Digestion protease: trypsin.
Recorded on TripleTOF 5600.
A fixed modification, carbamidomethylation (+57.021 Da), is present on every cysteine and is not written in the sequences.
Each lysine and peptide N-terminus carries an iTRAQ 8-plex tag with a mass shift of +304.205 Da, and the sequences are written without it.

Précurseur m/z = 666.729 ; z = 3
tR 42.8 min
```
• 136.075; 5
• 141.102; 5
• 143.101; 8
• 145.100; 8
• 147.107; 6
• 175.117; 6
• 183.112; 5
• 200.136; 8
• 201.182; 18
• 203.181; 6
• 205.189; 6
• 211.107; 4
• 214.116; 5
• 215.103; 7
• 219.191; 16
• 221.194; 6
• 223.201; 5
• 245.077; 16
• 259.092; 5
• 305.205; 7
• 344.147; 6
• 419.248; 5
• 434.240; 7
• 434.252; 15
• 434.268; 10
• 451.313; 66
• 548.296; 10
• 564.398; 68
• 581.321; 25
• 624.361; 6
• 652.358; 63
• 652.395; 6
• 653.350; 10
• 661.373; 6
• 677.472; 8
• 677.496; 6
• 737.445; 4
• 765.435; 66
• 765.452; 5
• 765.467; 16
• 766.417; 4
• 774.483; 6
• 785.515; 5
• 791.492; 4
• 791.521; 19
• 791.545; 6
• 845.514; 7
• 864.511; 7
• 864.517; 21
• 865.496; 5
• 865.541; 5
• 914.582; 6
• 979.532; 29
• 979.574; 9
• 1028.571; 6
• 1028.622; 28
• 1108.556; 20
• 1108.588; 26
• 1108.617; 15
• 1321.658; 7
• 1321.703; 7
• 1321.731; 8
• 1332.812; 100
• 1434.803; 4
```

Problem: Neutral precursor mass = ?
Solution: 1997.165 Da, i.e. (m/z − 1.00728) × 3.

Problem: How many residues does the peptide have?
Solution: 12 residues in total.

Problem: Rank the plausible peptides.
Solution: EFALVDEVNIIK, 99%

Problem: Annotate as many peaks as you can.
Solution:
344.147 int. VDE
434.252 b1
451.313 y1
564.398 y2
581.321 b2
624.361 a3
652.358 b3
677.496 y3
737.445 a4
765.452 b4
791.521 y4
864.511 b5
979.532 b6
1108.588 b7
1321.703 b9
1434.803 b10

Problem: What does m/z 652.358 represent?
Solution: The ion b3 gives the peak at m/z 652.358; it corresponds to the first 3 residues (EFA), charge 1+.

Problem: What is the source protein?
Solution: RRM domain-containing protein (Ahy_A06g026968, A0A445CM77), residues 37 to 48.

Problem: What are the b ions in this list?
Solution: b1, b2, b3, b4, b5, b6, b7, b9 and b10.

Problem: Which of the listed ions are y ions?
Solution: y1, y2, y3 and y4.